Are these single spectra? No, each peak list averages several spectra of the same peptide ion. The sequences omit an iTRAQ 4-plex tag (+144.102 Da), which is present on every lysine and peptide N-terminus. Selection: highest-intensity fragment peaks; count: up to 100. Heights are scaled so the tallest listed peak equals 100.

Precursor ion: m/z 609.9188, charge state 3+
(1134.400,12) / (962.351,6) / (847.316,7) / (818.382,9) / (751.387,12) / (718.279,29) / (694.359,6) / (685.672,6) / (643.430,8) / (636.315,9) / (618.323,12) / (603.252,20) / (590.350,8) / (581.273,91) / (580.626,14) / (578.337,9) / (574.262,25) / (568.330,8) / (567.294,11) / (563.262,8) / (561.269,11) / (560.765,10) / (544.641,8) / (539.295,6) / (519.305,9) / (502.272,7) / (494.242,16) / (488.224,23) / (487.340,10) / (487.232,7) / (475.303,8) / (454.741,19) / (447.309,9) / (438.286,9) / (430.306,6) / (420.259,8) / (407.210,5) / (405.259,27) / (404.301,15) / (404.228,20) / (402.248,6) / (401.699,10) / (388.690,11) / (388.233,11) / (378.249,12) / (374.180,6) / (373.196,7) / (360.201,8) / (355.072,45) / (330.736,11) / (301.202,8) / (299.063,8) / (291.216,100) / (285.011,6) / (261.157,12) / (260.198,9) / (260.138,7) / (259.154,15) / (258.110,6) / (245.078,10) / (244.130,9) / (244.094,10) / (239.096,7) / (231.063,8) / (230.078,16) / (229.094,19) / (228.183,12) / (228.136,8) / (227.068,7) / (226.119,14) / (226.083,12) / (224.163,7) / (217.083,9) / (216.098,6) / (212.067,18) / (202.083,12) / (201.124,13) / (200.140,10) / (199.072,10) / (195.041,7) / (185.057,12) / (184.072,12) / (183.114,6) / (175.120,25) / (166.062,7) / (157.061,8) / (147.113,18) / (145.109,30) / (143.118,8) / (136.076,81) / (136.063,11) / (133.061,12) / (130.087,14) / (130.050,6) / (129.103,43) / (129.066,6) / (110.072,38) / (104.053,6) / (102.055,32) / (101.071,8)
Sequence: NNDDDEDDGISSTMR 0.99
PTMs: only the fixed ones; Molecular formula: C66[13C]3H110N21[15N]O34S; Backbone bonds with an ion: 13 of 14; Residues the ladder does not order: T13-M14
Assigned peaks: 102.06 [E immonium], 104.05 [M immonium], 145.11 [intact tag], 175.12 [y1], 259.15 [b1], 373.20 [b2], 407.21 [y3], 488.22 [b3], 494.24 [y4], 563.26 [y5-H2O], 581.27 [y5], 603.25 [b4], 694.36 [y6], 718.28 [b5], 751.39 [y7], 847.32 [b6], 962.35 [b7], 1134.40 [b9]

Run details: The sample was taken from Plasmodium falciparum. How were the ions fragmented? By HCD.